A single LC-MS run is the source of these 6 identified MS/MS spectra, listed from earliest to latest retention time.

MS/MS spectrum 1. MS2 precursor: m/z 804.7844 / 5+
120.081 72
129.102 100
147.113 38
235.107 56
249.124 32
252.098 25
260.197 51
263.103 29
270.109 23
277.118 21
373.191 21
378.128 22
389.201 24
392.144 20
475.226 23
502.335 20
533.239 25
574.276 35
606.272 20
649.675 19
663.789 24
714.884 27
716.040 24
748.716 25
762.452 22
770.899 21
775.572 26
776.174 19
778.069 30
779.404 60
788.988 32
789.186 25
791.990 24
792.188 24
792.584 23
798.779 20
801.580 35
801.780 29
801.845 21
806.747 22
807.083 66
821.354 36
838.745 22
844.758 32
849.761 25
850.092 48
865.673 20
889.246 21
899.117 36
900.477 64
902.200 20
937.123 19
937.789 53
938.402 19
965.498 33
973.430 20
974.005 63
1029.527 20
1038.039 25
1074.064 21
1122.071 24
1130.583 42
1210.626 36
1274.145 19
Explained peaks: 147.11 is y1+; 260.20 is y2+; 502.34 is y4+; 714.88 is y11++; 779.40 is y12++; 900.48 is y14++; 974.01 is y15++; 649.68 is y15+++; 1038.04 is y16++; 716.04 is y17+++; 1130.58 is y18++; 806.75 is y20+++; 1274.15 is y21++; 849.76 is y21+++; 937.12 is y23+++; 270.11 is b3+; 821.35 is b7+; 475.23 is b8++; 606.27 is b10++; 663.79 is b11++; 801.85 is b13++; 973.43 is b17++; 129.10 is y1-H2O+; 770.90 is y12-NH3++; 965.50 is y15-NH3++; 1029.53 is y16-NH3++; 1122.07 is y18-NH3++; 252.10 is b3-H2O+; 791.99 is precursor-CH4SO^5; 235.11 is internal-DF-CO; 249.12 is internal-FE-CO; 263.10 is internal-DF; 277.12 is internal-FE; 373.19 is internal-PM(+15.99)K; 378.13 is internal-DFD; 392.14 is internal-DFE; 120.08 is immonium F; 792.19 is precursor-CH4SO^5 13C; 850.09 is y21+++ 13C
Call: DGPM(+15.99)KFEKDFDFESANAQFNKEEIDREFHNKLK (0.99)
Elemental formula: C178H263N47O58S
Intensity explained: 64%
Cleavages seen: 17 of 32
Organism: Homo sapiens
Observed mass: 4018.886 Da
Order not shown by the fragments: D1-P3, M4-E7, D9-F10, S14-A15, N20-K21, E23-H29, N30-K31

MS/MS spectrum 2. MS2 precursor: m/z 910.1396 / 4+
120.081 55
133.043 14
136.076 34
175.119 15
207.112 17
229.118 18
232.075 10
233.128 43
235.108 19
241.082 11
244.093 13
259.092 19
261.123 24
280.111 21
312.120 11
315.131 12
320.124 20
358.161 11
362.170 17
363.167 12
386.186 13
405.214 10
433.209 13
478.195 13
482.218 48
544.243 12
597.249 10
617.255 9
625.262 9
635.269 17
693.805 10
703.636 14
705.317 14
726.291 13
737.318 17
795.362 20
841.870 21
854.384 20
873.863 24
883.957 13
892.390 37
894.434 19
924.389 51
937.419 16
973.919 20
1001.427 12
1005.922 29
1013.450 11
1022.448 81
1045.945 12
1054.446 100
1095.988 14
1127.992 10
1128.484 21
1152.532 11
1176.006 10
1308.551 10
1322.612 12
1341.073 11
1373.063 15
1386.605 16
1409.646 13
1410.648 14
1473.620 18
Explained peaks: 175.12 is y1+; 482.22 is y3+; 597.25 is y4+; 726.29 is y5+; 854.38 is y6+; 1001.43 is y7+; 1386.61 is y10+; 693.81 is y10++; 1473.62 is y11+; 737.32 is y11++; 873.86 is y14++; 924.39 is y15++; 1005.92 is y16++; 1054.45 is y17++; 1127.99 is y18++; 235.11 is b2+; 363.17 is b3+; 478.20 is b4+; 625.26 is b5+; 795.36 is b7+; 894.43 is b8+; 1152.53 is b10+; 937.42 is y7-CH4SO+; 705.32 is y11-CH4SO++; 841.87 is y14-CH4SO++; 892.39 is y15-CH4SO++; 973.92 is y16-CH4SO++; 1022.45 is y17-CH4SO++; 1045.95 is y17-NH3++; 1095.99 is y18-CH4SO++; 207.11 is a2+; 229.12 is internal-VE; 232.08 is internal-AC(+57.02); 233.13 is internal-PY-CO; 241.08 is internal-EE-H2O; 244.09 is internal-QD; 259.09 is internal-EE; 261.12 is internal-PY; 315.13 is internal-AQD; 320.12 is internal-DFG; 358.16 is internal-VEE; 362.17 is internal-PYT; 386.19 is internal-PC(+57.02)K; 433.21 is internal-DFGL; 635.27 is internal-PYTGTD; 120.08 is immonium F; 133.04 is immonium C(cam); 136.08 is immonium Y; 1128.48 is y18++ 13C
Call: YAQDFGLVEEAC(+57.02)FPYTGTDSPC(+57.02)KM(+15.99)KEDC(+57.02)FR (0.99)
Elemental formula: C157H229N39O53S4
Intensity explained: 85%
Cleavages seen: 20 of 29
Organism: Homo sapiens
Observed mass: 3636.529 Da
Order not shown by the fragments: Y1-A2, G6-L7, A11-C12, G17-D19, P21-K23, C28-F29

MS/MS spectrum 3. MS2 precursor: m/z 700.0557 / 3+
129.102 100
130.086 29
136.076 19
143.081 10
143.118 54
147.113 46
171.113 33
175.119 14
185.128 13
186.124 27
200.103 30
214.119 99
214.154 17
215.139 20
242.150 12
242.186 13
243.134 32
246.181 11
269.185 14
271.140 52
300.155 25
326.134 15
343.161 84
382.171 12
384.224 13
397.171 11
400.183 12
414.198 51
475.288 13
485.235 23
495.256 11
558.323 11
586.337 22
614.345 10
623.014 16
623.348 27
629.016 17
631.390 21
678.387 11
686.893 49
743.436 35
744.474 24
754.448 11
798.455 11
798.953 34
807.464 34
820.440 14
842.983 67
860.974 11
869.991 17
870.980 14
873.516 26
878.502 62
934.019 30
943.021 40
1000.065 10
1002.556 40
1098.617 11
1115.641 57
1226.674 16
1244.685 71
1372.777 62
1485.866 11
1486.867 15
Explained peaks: 147.11 is y1+; 246.18 is y2+; 475.29 is y4+; 631.39 is y5+; 744.47 is y6+; 873.52 is y7+; 1002.56 is y8+; 1115.64 is y9+; 558.32 is y9++; 1244.69 is y10+; 1372.78 is y11+; 686.89 is y11++; 1485.87 is y12+; 743.44 is y12++; 807.46 is y13++; 842.98 is y14++; 878.50 is y15++; 943.02 is y16++; 629.02 is y16+++; 214.12 is b2+; 343.16 is b3+; 414.20 is b4+; 485.24 is b5+; 129.10 is y1-H2O+; 130.09 is y1-NH3+; 1098.62 is y9-NH3+; 1226.67 is y10-H2O+; 678.39 is y11-NH3++; 798.46 is y13-H2O++; 798.95 is y13-NH3++; 869.99 is y15-NH3++; 934.02 is y16-H2O++; 186.12 is a2+; 143.08 is internal-AA; 200.10 is internal-AQ; 214.15 is internal-QI-CO; 215.14 is internal-LE-CO; 242.15 is internal-QI; 242.19 is internal-IK; 243.13 is internal-LE; 271.14 is internal-AAQ; 384.22 is internal-AAQI; 400.18 is internal-EAAQ; 1486.87 is y12+ 13C
Call: (+43.01)-GLEAAQIKELEELRQTVK (0.99)
Elemental formula: C90H156N26O31
Intensity explained: 80%
Cleavages seen: 15 of 17
Organism: Homo sapiens
Observed mass: 2097.145 Da
Order not shown by the fragments: G1-L2, Q15-T16

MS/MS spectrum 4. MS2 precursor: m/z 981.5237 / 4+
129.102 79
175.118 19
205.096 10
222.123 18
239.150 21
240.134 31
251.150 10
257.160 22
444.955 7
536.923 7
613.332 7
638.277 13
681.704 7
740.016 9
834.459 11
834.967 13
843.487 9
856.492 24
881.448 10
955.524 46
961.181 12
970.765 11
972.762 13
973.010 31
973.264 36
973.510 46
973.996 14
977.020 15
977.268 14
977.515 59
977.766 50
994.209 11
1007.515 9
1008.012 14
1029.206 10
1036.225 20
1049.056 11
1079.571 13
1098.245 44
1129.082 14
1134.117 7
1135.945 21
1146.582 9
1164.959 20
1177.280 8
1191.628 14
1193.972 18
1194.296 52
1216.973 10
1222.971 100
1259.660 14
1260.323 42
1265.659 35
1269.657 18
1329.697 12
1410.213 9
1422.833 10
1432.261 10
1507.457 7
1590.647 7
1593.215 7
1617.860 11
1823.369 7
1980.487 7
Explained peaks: 175.12 is y1+; 834.46 is y14++; 955.52 is y16++; 1036.23 is y27+++; 1098.25 is y29+++; 1135.95 is y30+++; 1164.96 is y31+++; 1193.97 is y32+++; 1222.97 is y33+++; 1265.66 is y34+++; 257.16 is b2+; 1007.52 is b19++; 961.18 is b26+++; 239.15 is b2-H2O+; 240.13 is b2-NH3+; 613.33 is b6-H2O+; 1432.26 is b26-H2O++; 977.02 is precursor-H2O++++; 977.27 is precursor-NH3++++; 834.97 is y14++ 13C; 977.52 is precursor-NH3++++ 13C; 977.77 is precursor-NH3++++ 13C2; 1008.01 is b19++ 13C
Call: KQSSSLGEQVQTLRGEVADLELQRVEAEGQLQQLR (0.90)
Elemental formula: C164H280N52O59
Intensity explained: 48%
Cleavages seen: 11 of 34
Organism: Homo sapiens
Observed mass: 3922.066 Da
Order not shown by the fragments: G7-E8, Q9-D19, L20-E21, L22-E26, A27-L34

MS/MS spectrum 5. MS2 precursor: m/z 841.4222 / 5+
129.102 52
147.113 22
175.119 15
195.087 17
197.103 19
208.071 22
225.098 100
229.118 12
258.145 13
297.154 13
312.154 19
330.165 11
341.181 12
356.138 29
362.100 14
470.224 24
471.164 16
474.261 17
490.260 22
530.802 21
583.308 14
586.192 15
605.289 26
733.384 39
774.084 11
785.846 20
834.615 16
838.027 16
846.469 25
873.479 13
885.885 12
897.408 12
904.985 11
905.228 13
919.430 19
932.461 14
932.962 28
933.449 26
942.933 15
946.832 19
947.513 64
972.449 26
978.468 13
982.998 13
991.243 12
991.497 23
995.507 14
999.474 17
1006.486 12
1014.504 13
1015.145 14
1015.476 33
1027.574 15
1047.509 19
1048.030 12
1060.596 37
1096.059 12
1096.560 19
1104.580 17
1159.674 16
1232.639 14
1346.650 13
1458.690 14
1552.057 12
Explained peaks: 147.11 is y1+; 490.26 is y4+; 605.29 is y5+; 733.38 is y6+; 846.47 is y7+; 947.51 is y8+; 474.26 is y8++; 1060.60 is y9+; 530.80 is y9++; 1159.67 is y10+; 225.10 is b2+; 356.14 is b3+; 471.16 is b4+; 586.19 is b5+; 785.85 is b14++; 885.89 is b16++; 972.45 is b25+++; 1015.15 is b26+++; 129.10 is y1-H2O+; 258.15 is y2-NH3+; 197.10 is a2+; 229.12 is internal-DL; 362.10 is internal-MDD; 1015.48 is b26+++ 13C
Call: SHMDDLNSENAKLDAELIQYREDLNQVITIKDSQQK as its M+1 isotope (0.90)
Elemental formula: C177H289N51O65S
Intensity explained: 52%
Cleavages seen: 15 of 35
Organism: Homo sapiens
Observed mass: 4202.075 Da (M+1 peak)
Order not shown by the fragments: S1-H2, L6-D14, A15-E16, L17-N25, S33-Q35

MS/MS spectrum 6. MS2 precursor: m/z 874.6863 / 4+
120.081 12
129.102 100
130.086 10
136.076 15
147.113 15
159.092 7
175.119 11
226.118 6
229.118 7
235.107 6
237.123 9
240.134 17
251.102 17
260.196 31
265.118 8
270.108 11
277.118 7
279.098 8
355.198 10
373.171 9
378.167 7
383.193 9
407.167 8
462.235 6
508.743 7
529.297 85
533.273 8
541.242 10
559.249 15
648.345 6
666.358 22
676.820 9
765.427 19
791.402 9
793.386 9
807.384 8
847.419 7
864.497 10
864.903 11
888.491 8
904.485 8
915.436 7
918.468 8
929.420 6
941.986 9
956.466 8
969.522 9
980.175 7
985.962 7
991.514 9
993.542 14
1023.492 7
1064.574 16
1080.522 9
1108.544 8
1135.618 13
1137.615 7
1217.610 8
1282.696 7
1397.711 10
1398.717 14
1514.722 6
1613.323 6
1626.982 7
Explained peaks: 147.11 is y1+; 260.20 is y2+; 529.30 is y5+; 666.36 is y6+; 765.43 is y7+; 864.50 is y8+; 993.54 is y9+; 1064.57 is y10+; 1135.62 is y11+; 1282.70 is y12+; 1397.71 is y13+; 941.99 is y17++; 991.51 is y18++; 373.17 is b3+; 559.25 is b4+; 915.44 is b8+; 508.74 is b9++; 807.38 is b14++; 864.90 is b15++; 985.96 is b17++; 129.10 is y1-H2O+; 130.09 is y1-NH3+; 648.35 is y6-H2O+; 541.24 is b4-H2O+; 229.12 is internal-DL; 235.11 is internal-AY; 237.12 is internal-TY-CO; 265.12 is internal-TY; 270.11 is internal-PGD; 378.17 is internal-YVD; 383.19 is internal-PGDL; 407.17 is internal-HPGD; 462.24 is internal-KDFA; 120.08 is immonium F; 136.08 is immonium Y; 159.09 is immonium W; 1398.72 is y13+ 13C
Call: DEKWGGNKTYTAYVDLEKDFAAEVVHPGDLK (0.99)
Elemental formula: C158H235N39O51
Intensity explained: 71%
Cleavages seen: 19 of 30
Organism: Homo sapiens
Observed mass: 3494.716 Da
Order not shown by the fragments: D1-K3, G5-K8, Y10-Y13, L16-E17, P27-D29

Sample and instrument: Sample source (organism): Homo sapiens. Sample details: clinical group: histologically normal; time: fetal; material: ovary; extract: basic reversed-phase peptide fractionation; method: basic reversed-phase fractionation, LTQ Orbitrap Elite; fraction: 11. The digest was prepared with trypsin. Fragmentation used: HCD.